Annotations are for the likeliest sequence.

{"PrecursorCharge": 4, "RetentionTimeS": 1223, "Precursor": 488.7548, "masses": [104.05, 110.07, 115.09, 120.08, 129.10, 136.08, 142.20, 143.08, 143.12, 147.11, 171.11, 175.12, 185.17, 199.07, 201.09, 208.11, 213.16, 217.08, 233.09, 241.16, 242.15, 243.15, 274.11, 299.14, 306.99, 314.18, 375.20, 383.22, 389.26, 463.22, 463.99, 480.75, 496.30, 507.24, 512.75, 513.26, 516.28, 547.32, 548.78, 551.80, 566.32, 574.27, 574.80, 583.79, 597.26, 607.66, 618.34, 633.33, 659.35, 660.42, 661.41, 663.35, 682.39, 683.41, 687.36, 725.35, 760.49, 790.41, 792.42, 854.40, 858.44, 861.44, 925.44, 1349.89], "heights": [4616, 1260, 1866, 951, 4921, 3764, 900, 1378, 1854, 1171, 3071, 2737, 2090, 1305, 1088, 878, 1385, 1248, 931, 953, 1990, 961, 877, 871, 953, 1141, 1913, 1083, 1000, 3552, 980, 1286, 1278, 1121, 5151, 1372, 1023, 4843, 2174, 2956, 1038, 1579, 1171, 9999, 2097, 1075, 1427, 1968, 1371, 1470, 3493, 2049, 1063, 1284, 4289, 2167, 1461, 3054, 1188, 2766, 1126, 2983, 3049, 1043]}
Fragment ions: 147.11 (y1 +K) | 597.26 (y5) | 725.35 (y6 +K) | 854.40 (y7 +E) | 925.44 (y8 +A) | 463.22 (y8²⁺) | 512.75 (y9²⁺ +V) | 583.79 (y11²⁺ +AA) | 633.33 (y12²⁺ +V) | 607.66 (y17³⁺) | 574.27 (b5) | 687.36 (b6 +L) | 129.10 (y1-H2O) | 861.44 (y8-CH4SO) | 480.75 (y9-CH4SO²⁺) | 551.80 (y11-CH4SO²⁺) | 574.80 (y11-H2O²⁺) | 242.15 (internal VAA) | 104.05 (M immonium)
Top hit: MNKAELVAAVAEKTDM(ox)SK
Probability: 0.99
Modifications: oxidation on M16
Chemical formula: C81H142N22O29S2
Theoretical neutral mass: 1950.9754 Da
Error: +7.5 ppm
Explained intensity: 46%
Backbone bonds with an ion: 10 of 17
Protein: Bacterial DNA-binding protein (DEACI_0534, A0A8S0X396)

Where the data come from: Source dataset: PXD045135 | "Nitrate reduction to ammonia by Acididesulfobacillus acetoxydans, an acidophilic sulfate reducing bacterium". The biological material was derived from Acididesulfobacillus acetoxydans. The sample: strain: DSM 29876; material: cells; medium: anoxic basal medium with glycerol and yeast extract; time: mid-exponential phase; treatment: nitrate as electron acceptor (20 mM nitrate). Protease: trypsin. The instrument in this experiment was Orbitrap Exploris 480; ions were fragmented by HCD.